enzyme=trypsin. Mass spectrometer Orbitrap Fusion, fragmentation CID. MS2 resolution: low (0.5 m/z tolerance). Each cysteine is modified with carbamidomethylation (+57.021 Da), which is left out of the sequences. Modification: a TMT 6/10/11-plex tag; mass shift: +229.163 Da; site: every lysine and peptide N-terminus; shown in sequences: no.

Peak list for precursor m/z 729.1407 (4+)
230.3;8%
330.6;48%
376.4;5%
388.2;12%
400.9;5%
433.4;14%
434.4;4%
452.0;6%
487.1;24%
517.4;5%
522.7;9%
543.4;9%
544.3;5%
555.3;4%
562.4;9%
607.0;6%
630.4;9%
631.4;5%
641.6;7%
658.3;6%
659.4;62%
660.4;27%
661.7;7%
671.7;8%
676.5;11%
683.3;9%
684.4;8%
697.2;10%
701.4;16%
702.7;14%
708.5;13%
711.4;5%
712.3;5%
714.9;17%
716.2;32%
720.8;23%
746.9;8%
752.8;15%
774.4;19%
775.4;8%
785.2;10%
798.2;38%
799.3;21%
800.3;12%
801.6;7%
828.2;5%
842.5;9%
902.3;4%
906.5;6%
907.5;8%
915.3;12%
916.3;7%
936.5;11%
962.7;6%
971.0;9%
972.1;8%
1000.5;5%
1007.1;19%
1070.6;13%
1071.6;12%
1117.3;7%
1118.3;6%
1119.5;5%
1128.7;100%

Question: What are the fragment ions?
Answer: 376.4: y1, 433.4: y2, 562.4: y3, 659.4: y4, 330.6: y4(2+), 774.4: y5, 902.3: y6, 907.5: y13(2+), 936.5: y14(2+), 517.4: b3, 630.4: b4, 701.4: b5, 915.3: b7, 842.5: b14(2+), 906.5: b15(2+), 971.0: b16(2+), 1070.6: b18(2+), 683.3: b5-H2O, 434.4: y2 13C, 660.4: y4 13C, 775.4: y5 13C, 916.3: b7 13C

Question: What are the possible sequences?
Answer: SEALAVDGAGKPGAEEAQDPEGK, almost certain, 99%

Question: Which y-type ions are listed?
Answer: y1, y2, y3, y4, y5, y6, y13 and y14.

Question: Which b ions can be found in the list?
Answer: b3, b4, b5, b7, b14, b15, b16 and b18.